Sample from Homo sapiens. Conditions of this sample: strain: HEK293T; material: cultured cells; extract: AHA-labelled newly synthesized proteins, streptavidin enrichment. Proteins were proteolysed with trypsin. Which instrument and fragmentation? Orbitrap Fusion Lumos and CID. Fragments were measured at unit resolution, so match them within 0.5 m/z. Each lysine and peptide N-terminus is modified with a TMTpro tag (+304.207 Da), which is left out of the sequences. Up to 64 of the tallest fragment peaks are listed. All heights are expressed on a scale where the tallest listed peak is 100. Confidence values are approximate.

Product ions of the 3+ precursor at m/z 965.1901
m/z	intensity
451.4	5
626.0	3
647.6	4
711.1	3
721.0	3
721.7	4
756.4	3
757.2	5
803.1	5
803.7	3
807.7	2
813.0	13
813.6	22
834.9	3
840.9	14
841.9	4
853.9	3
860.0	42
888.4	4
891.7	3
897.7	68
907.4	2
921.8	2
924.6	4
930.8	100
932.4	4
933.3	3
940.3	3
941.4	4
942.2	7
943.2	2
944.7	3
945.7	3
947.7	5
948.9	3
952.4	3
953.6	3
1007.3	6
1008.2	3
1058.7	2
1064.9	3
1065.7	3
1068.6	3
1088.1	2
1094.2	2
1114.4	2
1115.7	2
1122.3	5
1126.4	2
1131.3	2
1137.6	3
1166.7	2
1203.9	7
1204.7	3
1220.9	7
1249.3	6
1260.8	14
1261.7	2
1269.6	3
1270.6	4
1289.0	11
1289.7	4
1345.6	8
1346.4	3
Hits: {"VDKNDIFAIGSLMDDYLGLVS": "probable, 90%"}
PTMs: only the fixed ones
Molecular formula: C118[13C]14H211N25[15N]4O40S
Matched intensity: 7%
Protein: DNA-directed RNA polymerase II subunit RPB7 (POLR2G, P62487)
Residues: 152-172
Protein's organism: Homo sapiens
Residues whose order the peaks leave open: V1-I9, G10-D15, Y16-G18, L19-S21
Annotated peaks: 813.0 [b9^2], 1122.3 [b15^2], 1269.6 [y12], 1289.0 [b18^2]